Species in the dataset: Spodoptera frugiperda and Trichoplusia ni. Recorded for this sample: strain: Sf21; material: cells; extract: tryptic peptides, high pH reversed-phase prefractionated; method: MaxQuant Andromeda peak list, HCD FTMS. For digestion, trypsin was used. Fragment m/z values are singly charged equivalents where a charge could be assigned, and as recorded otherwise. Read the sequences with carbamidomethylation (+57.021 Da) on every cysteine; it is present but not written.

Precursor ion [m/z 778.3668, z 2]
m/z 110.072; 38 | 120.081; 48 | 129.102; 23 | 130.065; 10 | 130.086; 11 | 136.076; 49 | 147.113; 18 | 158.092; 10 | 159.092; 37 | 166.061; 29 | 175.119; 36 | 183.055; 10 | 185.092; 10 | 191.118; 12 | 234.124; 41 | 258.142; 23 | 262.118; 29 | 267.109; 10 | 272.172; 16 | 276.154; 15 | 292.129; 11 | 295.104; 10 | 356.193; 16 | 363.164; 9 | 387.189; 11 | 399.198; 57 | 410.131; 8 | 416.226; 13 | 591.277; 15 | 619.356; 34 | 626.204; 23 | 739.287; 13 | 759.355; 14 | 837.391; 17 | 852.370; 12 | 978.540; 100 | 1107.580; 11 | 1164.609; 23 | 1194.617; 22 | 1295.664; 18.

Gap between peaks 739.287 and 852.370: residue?
The gap equals 113.083 and corresponds to leucine or isoleucine (L/I), which has a residue mass of 113.084.

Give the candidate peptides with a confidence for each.
(fo)-HEDTDILLWEEK 90%

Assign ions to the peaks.
110.072: Imm-H | 159.092: Imm-W | 166.061: b1 | 129.102: y1-H2O | 626.204: b5 | 258.142: y2-H2O | 147.113: y1 | 591.277: y4 | 276.154: y2 | 739.287: b6 | 852.370: b7 | 130.086: y1-NH3 | 387.189: y3-H2O | 295.104: b2 | 267.109: a2 | 410.131: b3

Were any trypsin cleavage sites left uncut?
No site was missed.

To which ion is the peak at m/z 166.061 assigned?
m/z 166.061 is identified as b1, representing the first residue (H), charge 1+.

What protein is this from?
SFRICE_018160 (SFRICE_018160, A0A2H1VR70, Spodoptera frugiperda), residues 372 to 383; it is shared, with other genes numbering 2.

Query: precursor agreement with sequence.
The error is -0.7 ppm, given a calculated m/z of 778.3674.